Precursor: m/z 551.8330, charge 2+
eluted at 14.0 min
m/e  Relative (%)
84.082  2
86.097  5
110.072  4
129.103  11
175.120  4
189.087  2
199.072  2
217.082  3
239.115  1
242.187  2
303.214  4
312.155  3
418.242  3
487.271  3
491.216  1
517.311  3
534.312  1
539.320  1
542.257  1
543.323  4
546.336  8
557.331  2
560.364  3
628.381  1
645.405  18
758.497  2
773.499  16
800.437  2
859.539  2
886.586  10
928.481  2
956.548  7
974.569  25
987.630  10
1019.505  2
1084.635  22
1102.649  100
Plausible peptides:
* DTLKVKDRK	very strong, 99%
Mods: none
Molecular formula: C47H87N15O15
Calculated monoisotopic mass: 1101.6506 Da
Matched intensity: 38%
Cleavages seen: 8 of 8
Taxon: Homo sapiens
Order not fixed by the main ion series: none
Annotated peaks:
84.082  imm K-NH3
86.097  imm L/I
129.103  y1-H2O
189.087  a2
199.072  b2-H2O
217.082  b2
303.214  y2
312.155  b3-H2O
418.242  y3
539.320  b5-H2O
543.323  precursor-NH3(2+)
546.336  y4
557.331  b5
628.381  y5-NH3
645.405  y5
773.499  y6
886.586  y7
956.548  b8
987.630  y8

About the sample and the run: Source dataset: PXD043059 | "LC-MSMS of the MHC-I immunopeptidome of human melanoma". Sample: Homo sapiens. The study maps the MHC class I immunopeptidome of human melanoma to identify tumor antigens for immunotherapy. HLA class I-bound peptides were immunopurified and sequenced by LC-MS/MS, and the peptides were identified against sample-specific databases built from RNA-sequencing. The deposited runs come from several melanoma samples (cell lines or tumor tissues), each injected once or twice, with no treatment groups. Conditions of this sample: extract: MHC class I immunoprecipitated peptides. Note that the peptides were measured with no protease digestion. Instrument of acquisition: orbitrap.